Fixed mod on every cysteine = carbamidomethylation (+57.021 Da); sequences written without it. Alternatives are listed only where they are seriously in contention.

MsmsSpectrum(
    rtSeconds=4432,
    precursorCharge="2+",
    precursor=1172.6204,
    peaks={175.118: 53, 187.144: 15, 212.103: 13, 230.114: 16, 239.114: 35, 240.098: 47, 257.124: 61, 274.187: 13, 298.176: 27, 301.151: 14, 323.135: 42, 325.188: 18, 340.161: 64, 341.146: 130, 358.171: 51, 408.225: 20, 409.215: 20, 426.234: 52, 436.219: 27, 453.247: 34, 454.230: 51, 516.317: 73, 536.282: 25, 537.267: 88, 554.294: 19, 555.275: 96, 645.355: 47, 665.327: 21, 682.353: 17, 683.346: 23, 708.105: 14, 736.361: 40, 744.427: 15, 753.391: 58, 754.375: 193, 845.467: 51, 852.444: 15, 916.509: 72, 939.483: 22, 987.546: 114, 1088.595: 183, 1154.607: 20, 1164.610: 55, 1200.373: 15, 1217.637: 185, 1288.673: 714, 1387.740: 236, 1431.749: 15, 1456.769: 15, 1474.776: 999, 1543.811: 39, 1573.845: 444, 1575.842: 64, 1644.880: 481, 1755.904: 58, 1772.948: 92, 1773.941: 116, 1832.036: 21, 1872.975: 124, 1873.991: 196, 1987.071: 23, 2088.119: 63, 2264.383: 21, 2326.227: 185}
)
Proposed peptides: {"QQTLTQAVSVAETAATVEEIVR": "99%"}
Chemical formula: C99H170N28O37
Calculated mass: 2343.2282 Da
Matched intensity: 84%
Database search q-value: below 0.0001
From protein: Cache domain protein (TPHV1_210084, A0A0B7GYV9)
Residues: 433-454
Precursor neutral mass: 2343.226 Da
Residues whose order the peaks leave open: E19-I20
Annotated peaks: 175.118 = y1+ | 212.103 = internal-QT-H2O | 230.114 = internal-QT | 239.114 = b2-H2O+ | 240.098 = b2-NH3+ | 257.124 = b2+ | 274.187 = y2+ | 301.151 = internal-TQA | 340.161 = b3-H2O+ | 341.146 = b3-NH3+ | 358.171 = b3+ | 453.247 = b4-H2O+ | 454.230 = b4-NH3+ | 516.317 = y4+ | 554.294 = b5-H2O+ | 555.275 = b5-NH3+ | 645.355 = y5+ | 682.353 = b6-H2O+ | 744.427 = y6+ | 753.391 = b7-H2O+ | 754.375 = b7-NH3+ | 845.467 = y7+ | 916.509 = y8+ | 939.483 = b9-H2O+ | 987.546 = y9+ | 1088.595 = y10+ | 1217.637 = y11+ | 1288.673 = y12+ | 1387.740 = y13+ | 1456.769 = y14-H2O+ | 1474.776 = y14+ | 1573.845 = y15+ | 1644.880 = y16+ | 1755.904 = y17-NH3+ | 1772.948 = y17+ | 1773.941 = y17+ iso1 | 1873.991 = y18+ | 1987.071 = y19+ | 2088.119 = y20+

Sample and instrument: Sample details: organism: Treponema phagedenis; material: cell pellet. Enzyme used for proteolysis: trypsin. The spectra were recorded on Q Exactive.